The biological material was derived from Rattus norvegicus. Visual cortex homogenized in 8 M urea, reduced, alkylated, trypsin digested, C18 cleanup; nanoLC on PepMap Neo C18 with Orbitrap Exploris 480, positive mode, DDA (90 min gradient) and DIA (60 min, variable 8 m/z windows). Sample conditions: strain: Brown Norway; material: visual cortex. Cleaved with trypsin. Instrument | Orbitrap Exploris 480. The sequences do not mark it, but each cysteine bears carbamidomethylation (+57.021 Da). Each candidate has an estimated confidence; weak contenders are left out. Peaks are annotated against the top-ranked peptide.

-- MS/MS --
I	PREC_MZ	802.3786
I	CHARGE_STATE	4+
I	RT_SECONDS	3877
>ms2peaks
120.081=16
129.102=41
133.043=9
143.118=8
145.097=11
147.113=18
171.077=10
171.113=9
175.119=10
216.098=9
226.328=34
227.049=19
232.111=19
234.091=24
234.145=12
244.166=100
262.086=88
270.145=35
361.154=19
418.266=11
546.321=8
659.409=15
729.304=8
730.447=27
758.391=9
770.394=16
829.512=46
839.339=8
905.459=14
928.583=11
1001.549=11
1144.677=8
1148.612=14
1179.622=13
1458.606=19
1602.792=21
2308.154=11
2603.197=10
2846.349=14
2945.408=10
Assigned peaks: 147.11 y1 +K, 244.17 y2 +P, 1001.55 y9, 1148.61 y10 +F, 2846.35 y25, 2945.41 y26 +V, 262.09 b2 +TC, 361.15 b3 +V, 129.10 y1-H2O, 234.09 a2, 143.12 internal VA-CO, 171.11 internal VA, 120.08 F immonium, 133.04 C(cam) immonium
Proposed peptides:
#1 TCVADENAENCDKSIHTLFGDKLCAIPK [90%]
Chemical formula: C134H216N38O47S3; Precursor error: +0.3 ppm; Share of listed intensity explained: 48%; Bonds covered: 6 of 27; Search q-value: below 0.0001; From protein: Albumin (Alb, P02770); Protein positions: 76-103; Organism: Rattus norvegicus; Precursor neutral mass: 3205.485 Da
Probable co-eluting peptide: QQNSHGGFSSTQDTVVALQALSK/3 at m/z 801.74, with 234.15 y2, 418.27 y4, 546.32 y5, 659.41 y6, 730.45 y7, 829.51 y8, 928.58 y9